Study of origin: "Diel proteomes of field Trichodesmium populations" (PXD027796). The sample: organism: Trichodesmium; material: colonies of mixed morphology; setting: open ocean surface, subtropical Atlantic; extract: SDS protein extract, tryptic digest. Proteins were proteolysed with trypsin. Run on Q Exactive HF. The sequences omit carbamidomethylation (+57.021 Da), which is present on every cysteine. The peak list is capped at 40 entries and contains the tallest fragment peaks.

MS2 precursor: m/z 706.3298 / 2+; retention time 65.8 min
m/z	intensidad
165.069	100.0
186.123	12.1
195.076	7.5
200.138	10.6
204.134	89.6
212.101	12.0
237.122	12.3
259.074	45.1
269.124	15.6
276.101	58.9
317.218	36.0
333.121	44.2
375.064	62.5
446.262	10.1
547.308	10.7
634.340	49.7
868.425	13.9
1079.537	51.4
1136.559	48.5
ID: M[Oxidation]QGPNYASTEIGK
Probability correct: 0.99
Runners-up: none close
Mods: oxidation on M1 | Calculated mass: 1410.6449 Da | Mass error: +0.1 ppm | Matched intensity: 70% | Backbone bonds with an ion: 7 of 12 | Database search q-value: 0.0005 | Precursor neutral mass: 1410.645 Da
Interpreted peaks:
186.123 → y2-H2O
204.134 → y2
212.101 → b2-CH4SO
259.074 → b2-NH3
269.124 → b3-CH4SO
276.101 → b2
317.218 → y3
333.121 → b3
446.262 → y4
547.308 → y5
634.340 → y6
1079.537 → y10
1136.559 → y11